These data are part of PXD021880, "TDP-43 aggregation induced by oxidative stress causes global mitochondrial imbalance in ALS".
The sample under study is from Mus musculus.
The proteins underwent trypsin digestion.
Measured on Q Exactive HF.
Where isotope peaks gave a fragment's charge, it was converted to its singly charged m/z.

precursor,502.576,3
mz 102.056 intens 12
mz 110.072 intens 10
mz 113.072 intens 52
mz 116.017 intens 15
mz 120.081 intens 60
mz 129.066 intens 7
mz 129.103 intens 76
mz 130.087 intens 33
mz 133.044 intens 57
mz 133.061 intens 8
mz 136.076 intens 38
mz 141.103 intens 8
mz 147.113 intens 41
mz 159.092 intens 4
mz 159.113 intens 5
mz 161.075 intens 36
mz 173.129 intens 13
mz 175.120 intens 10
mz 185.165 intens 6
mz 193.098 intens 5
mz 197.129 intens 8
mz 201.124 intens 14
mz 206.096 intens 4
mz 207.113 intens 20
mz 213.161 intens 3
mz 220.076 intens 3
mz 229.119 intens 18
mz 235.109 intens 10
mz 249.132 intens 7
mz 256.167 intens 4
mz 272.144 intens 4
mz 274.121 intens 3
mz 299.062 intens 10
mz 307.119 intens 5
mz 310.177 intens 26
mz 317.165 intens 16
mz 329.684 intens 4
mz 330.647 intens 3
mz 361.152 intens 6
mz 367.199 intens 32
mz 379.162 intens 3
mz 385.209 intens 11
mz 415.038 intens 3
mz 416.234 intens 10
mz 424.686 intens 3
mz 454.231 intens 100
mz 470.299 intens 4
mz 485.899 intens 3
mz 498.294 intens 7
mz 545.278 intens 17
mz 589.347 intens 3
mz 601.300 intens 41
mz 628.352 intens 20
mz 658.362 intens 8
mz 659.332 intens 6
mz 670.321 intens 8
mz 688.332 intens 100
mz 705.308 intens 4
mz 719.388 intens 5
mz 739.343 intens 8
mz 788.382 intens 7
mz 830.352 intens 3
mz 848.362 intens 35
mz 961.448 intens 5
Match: [Carbamidomethyl]-MKVELC[Carbamidomethyl]SFSGYK, probability 60%; or MK[Carbamidomethyl]VELC[Carbamidomethyl]SFSGYK, probability 15%; or M[Carbamidomethyl]KVELC[Carbamidomethyl]SFSGYK, probability 15%
The fragments leave the site open.
Source protein: Large ribosomal subunit protein eL24 (Rpl24, Q8BP67); Species: Mus musculus; Neutral mass: 1504.706 Da
What each peak is, assuming the first:
  102.06 E immonium
  120.08 F immonium
  129.10 y(1)-H2O+
  130.09 y(1)-NH3+
  133.04 C(cam) immonium
  136.08 Y immonium
  147.11 y(1)+
  161.08 a(1)+
  201.12 internal-VE-CO
  207.11 internal-SF-CO
  229.12 internal-VE
  235.11 internal-SF
  274.12 internal-LC[Carbamidomethyl]
  310.18 y(2)+
  317.17 b(2)+
  329.68 b(5)++
  367.20 y(3)+
  379.16 internal-SFSG
  416.23 b(3)+
  424.69 y(7)++
  454.23 y(4)+
  470.30 internal-KVEL
  545.28 b(4)+
  601.30 y(5)+
  658.36 b(5)+
  659.33 y(11)++
  670.32 y(6)-H2O+
  688.33 y(6)+
  830.35 y(7)-H2O+
  848.36 y(7)+
  961.45 y(8)+